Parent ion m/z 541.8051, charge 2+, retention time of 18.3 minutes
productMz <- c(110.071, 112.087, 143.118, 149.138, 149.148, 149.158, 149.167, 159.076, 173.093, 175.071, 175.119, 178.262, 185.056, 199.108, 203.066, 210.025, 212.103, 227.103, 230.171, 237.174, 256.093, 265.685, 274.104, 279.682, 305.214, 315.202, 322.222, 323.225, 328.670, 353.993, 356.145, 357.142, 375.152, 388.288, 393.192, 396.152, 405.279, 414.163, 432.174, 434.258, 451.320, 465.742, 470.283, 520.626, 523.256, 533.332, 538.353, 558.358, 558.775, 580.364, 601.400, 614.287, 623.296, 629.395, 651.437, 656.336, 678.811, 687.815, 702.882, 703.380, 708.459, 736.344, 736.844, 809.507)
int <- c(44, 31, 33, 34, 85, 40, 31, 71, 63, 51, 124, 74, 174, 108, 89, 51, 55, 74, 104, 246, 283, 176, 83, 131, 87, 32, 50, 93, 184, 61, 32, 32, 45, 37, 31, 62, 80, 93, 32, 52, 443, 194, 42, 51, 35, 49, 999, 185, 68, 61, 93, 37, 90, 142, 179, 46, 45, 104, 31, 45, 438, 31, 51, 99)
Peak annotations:
  451.320 y1 +K[TMTpro]
  538.353 y2 +S
  651.437 y3 +L
  708.459 y4 +G
  809.507 y5 +T
  203.066 b2 +DS
  274.104 b3 +A
  375.152 b4 +T
  432.174 b5 +G
  185.056 b2-H2O
  256.093 b3-H2O
  357.142 b4-H2O
  414.163 b5-H2O
  175.071 a2
  159.076 int(SA)
  173.093 int(AT)
  305.214 intact tag
Likeliest peptide: DSATGLSK[TMTpro]
Chance of being right: 0.99
Not ruled out: none in contention
Elemental formula: C39[13C]7H80N10[15N]2O17
Monoisotopic mass: 1081.5940 Da
Explained intensity: 48%
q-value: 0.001
Protein: Splicing factor U2AF 65 kDa subunit (U2af2, P26369)
Order not fixed by the main ion series: D1-S2

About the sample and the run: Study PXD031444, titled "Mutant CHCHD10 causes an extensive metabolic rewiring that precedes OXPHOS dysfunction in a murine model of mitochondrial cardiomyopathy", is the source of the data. The sample originates from Mus musculus. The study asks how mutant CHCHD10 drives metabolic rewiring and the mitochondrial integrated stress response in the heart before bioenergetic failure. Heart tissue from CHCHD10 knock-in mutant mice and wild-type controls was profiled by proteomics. Experimental condition: material: heart. Protein cleavage by trypsin. Precursors were fragmented using HCD; instrument: Orbitrap Fusion Lumos.